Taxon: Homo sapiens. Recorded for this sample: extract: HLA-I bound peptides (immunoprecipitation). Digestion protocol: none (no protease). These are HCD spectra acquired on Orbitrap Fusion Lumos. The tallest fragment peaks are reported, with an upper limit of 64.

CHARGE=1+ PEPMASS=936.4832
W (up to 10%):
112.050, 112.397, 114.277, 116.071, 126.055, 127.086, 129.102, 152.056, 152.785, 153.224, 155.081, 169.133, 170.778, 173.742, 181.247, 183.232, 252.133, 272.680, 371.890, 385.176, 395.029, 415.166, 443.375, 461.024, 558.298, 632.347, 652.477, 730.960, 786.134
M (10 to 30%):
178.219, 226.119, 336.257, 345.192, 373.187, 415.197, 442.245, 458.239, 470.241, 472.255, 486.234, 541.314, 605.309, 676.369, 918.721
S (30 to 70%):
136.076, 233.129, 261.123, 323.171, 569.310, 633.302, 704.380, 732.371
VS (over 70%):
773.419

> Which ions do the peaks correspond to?
y7 = 676.369, y8 +P = 773.419, b2 +YP = 261.123, b4 +PG = 415.197, b5 +A = 486.234, b6 +F = 633.302, b7 +V = 732.371, a2 = 233.129, a5 = 458.239, a6 = 605.309, a7 = 704.380, int PGA = 226.119, int PPG = 252.133, int PPGA = 323.171, int PGAF = 373.187, int PPGAF = 470.241, int PGAFV = 472.255, int PPGAFV = 569.310, Imm-Y = 136.076

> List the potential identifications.
YPPGAFVSV
ID confidence: 99%
Other contenders: none

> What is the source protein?
Phospholipase A-2-activating protein (PLAA, Q9Y263), residues 29 to 37.

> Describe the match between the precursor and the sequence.
The deviation from the calculated m/z of 936.4825 is +0.7 ppm.

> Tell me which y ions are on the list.
y7 and y8.

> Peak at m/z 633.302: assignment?
m/z 633.302 corresponds to b6, i.e. the first 6 residues (YPPGAF), charge 1+.